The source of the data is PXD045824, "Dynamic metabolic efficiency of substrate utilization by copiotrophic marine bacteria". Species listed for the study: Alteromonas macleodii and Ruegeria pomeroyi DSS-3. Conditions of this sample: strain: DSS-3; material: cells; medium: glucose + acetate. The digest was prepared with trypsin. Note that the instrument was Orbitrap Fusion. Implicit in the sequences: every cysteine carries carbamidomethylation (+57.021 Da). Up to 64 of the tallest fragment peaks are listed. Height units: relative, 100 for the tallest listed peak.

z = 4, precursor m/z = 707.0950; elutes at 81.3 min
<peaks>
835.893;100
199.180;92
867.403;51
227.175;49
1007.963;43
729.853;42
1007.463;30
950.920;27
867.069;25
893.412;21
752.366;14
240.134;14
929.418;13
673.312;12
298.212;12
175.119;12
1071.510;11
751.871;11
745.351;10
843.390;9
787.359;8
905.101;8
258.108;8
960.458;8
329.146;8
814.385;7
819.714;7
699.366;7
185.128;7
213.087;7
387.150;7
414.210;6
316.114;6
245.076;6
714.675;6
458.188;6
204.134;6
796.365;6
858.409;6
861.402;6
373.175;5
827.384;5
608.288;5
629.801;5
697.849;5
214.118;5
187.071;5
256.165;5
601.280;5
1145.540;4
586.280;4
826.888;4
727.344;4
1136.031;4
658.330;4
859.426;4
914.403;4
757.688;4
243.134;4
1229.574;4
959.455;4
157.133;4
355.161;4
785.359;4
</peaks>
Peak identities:
mz,ion
175.119,y1
785.359,y6
914.403,y7
586.280,y9(2+)
629.801,y10(2+)
673.312,y11(2+)
729.853,y12(2+)
787.359,y13(2+)
835.893,y14(2+)
893.412,y15(2+)
950.920,y16(2+)
1007.463,y17(2+)
714.675,y18(3+)
1136.031,y19(2+)
757.688,y19(3+)
819.714,y21(3+)
843.390,y22(3+)
867.069,y23(3+)
227.175,b2
298.212,b3
826.888,y14-H2O(2+)
827.384,y14-NH3(2+)
199.180,a2
157.133,internal-LA-CO
185.128,internal-LA
187.071,internal-AD
213.087,internal-DP
214.118,internal-AAA
245.076,internal-DE
256.165,internal-LAA
258.108,internal-AAD
316.114,internal-ADE
329.146,internal-AAAD
355.161,internal-DEK-H2O
373.175,internal-DEK
387.150,internal-AADE
601.280,internal-PDLSST
867.403,y23(3+) isotope
1007.963,y17(2+) isotope
Peptide candidates:
1. LLAAADEKLDDPDLSSTRETYSQMR (near certain, 99%)
Theoretical neutral mass: 2824.3549 Da | Mass error: -1.4 ppm | Explained intensity: 79% | Bonds covered: 17 of 24 | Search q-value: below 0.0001 | Protein: Lipoprotein, putative (SPO1320, Q5LTU2) | Protein positions: 474-498 | Species: Ruegeria pomeroyi | Neutral mass: 2824.351 Da | Order taken from the database: A5-D6, T17-R18, T20-M24
Likely also present: RGEAPFSVDANLLHTSSEGK (3+, m/z 705.68): y2 204.134, b4 414.210, y6 608.288, b6 658.330, y7 745.351, b9 959.455